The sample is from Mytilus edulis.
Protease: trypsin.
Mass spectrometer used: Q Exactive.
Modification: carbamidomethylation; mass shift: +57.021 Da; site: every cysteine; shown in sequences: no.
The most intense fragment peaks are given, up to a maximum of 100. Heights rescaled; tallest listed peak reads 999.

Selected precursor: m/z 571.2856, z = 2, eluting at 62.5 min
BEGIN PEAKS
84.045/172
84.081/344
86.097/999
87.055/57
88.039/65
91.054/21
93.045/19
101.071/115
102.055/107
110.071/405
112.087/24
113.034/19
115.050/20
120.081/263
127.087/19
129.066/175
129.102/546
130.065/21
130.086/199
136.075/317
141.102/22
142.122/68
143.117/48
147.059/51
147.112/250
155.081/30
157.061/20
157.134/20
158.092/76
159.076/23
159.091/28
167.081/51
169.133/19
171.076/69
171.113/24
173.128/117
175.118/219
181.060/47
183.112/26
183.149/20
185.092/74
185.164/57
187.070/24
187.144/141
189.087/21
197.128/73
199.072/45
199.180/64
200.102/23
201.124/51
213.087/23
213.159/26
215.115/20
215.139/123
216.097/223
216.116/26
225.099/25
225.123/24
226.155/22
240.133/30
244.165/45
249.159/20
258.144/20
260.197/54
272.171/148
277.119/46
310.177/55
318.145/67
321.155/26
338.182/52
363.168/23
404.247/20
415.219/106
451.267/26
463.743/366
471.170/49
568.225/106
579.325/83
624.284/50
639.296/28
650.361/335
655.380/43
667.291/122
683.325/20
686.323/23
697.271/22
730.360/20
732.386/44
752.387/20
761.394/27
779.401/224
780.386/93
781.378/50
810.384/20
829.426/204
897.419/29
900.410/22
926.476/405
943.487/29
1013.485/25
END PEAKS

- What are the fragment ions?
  {"imm E-H2O": 84.045, "imm L/I": 86.097, "imm N": 87.055, "imm Q": 101.071, "imm E": 102.055, "imm R-NH3": 112.087, "imm F": 120.081, "imm Y": 136.075, "y1-NH3": 158.092, "y1": 175.118, "b2-NH3": 199.072, "b2": 216.097, "y2-NH3": 321.155, "y2": 338.182, "b3": 363.168, "y3": 451.267, "y7²⁺": 463.743, "y4": 579.325, "y5": 650.361, "y6-H2O": 761.394, "y6": 779.401, "y7": 926.476}

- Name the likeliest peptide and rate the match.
  TNFEAQIYR
Reliability: 99%

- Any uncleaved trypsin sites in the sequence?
  Zero missed sites.

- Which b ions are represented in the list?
  b2 and b3.